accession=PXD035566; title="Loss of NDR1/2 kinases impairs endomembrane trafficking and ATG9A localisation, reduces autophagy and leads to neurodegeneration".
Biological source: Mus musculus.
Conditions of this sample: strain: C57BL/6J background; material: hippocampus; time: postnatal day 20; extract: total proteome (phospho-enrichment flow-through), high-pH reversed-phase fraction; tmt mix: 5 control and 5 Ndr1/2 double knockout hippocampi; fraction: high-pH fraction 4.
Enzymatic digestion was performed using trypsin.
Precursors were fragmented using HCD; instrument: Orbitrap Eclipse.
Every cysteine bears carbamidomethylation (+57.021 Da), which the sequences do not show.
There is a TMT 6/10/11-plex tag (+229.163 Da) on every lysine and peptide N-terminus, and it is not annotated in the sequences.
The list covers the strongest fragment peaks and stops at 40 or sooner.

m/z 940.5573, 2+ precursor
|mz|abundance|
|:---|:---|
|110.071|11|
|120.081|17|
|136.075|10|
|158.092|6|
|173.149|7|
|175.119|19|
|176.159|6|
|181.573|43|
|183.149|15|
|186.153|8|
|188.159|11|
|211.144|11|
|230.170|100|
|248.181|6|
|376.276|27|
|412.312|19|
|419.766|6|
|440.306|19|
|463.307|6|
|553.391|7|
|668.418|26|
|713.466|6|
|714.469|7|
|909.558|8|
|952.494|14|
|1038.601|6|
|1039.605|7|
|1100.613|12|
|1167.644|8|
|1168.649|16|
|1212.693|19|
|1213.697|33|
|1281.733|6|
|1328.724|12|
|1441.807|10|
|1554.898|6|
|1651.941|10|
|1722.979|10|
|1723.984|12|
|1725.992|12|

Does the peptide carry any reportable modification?
No, none.

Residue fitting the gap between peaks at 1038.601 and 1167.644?
The gap amounts to 129.043; the matching residue is glutamate (E) at residue mass 129.043.

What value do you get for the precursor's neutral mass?
1879.100 Da, obtained as 2 × (m/z − 1.00728).

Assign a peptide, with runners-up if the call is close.
PILDLGAEELILQAR, 0.99

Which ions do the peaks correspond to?
mz,ion
230.170,cleaved tag
668.418,b4
412.312,a2
175.119,y1
1212.693,y11
440.306,b2
1167.644,b9
909.558,b7
1039.605,b8 13C
553.391,b3
158.092,y1-NH3
713.466,y6
1038.601,b8

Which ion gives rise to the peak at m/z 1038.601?
Peak at m/z 1038.601, assigned b8: the first 8 residues (PILDLGAE), charge 1+.